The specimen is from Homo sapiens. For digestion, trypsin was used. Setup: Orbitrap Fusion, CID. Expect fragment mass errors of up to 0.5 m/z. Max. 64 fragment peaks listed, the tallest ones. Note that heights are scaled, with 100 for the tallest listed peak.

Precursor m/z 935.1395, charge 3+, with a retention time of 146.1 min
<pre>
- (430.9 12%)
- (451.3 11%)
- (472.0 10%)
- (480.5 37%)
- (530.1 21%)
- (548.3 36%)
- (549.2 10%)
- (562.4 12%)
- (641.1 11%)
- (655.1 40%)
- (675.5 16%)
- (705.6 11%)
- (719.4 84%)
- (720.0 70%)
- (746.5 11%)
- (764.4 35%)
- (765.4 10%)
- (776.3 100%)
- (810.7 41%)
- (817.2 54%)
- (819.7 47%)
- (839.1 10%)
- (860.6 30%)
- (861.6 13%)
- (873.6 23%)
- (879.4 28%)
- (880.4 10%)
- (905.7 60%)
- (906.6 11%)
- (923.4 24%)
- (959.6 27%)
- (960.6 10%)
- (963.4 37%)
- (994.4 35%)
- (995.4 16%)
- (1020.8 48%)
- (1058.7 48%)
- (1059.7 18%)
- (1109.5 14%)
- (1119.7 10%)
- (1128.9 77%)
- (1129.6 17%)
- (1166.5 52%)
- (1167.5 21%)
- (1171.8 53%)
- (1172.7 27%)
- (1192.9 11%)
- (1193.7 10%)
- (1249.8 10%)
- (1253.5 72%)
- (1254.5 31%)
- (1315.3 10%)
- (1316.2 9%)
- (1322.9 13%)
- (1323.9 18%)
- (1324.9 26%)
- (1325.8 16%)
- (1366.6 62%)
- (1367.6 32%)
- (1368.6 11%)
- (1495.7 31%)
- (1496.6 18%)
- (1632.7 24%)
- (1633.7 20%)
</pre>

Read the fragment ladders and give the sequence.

In neutral form, the 3+ precursor at m/z 935.1395 has a mass of 2802.397 Da.

y ions in order from the C-terminus, measured from water plus a proton (19.018):
y ion 548.3: +529.3 = a gap that fits K(+304.21) + P (order open)
y ion 764.4: +216.1 = a gap that fits D + T, or E + S (order open)
y ion 879.4: +115.0 = D
y ion 994.4: +115.0 = D
y ion 1109.5: +115.1 = D
y ion 1166.5: +57.0 = G
y ion 1253.5: +87.0 = S
y ion 1366.6: +113.1 = L/I
y ion 1495.7: +129.1 = E
y ion 1632.7: +137.0 = H
From the final y ion to the whole peptide (MH+): 1170.7 = an unread stretch

The b series goes from the N-terminus, and its starting value is a proton (1.007):
b ion 562.4: +561.4 = a gap that fits A + W, or C(+57.02) + P, or E + Q, or R + T, after taking off the terminal +304.21 (order open)
b ion 675.5: +113.1 = L/I
b ion 746.5: +71.0 = A
b ion 860.6: +114.1 = N
b ion 959.6: +99.0 = V
b ion 1058.7: +99.1 = V
b ion 1171.8: +113.1 = L/I

That gives <gap 561.4>LANVVLHELSGDDD<gap 216.1><gap 529.3>; these steps do not settle the rest. Mass does not tell L from I, so L stands for either.

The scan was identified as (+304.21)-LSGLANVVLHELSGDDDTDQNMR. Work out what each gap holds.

Gap 561.4 -> (+304.21)-LSG (561.345)
Gap 216.1 -> TD (216.075)
Gap 529.3 -> QNMR (529.243)
Peptide mass: 2802.378 Da (calculated).

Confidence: confident, 99%
Identified fragments:
ion	m/z
b12 2+	776.3
b11 2+	719.4
b19 2+	1128.9
y11	1253.5
y12	1366.6
b15 2+	905.7
y14 2+	817.2
b9	1171.8
y10	1166.5
b17 2+	1020.8
b8	1058.7
b13 2+	819.7
b13-H2O 2+	810.7
b10 2+	655.1
b16 2+	963.4
y4	548.3
y6	764.4
y8	994.4
y12 iso1	1367.6
y11 iso1	1254.5
y13	1495.7
b6	860.6
y7	879.4
b9 iso1	1172.7
b7	959.6
y14	1632.7
y15 2+	873.6
y10 iso1	1167.5
y14 iso1	1633.7
b8 iso1	1059.7
y13 iso1	1496.6
y8 iso1	995.4
b4	675.5
y9	1109.5
b6 iso1	861.6
b6 2+	430.9
b3	562.4
b5	746.5
b20 2+	1192.9
y22 2+	1193.7
b19-H2O 2+	1119.7
y6 iso1	765.4
y4 iso1	549.2
b14-H2O 2+	839.1
b7 iso1	960.6
y7 iso1	880.4
b22 2+	1315.3
b21 2+	1249.8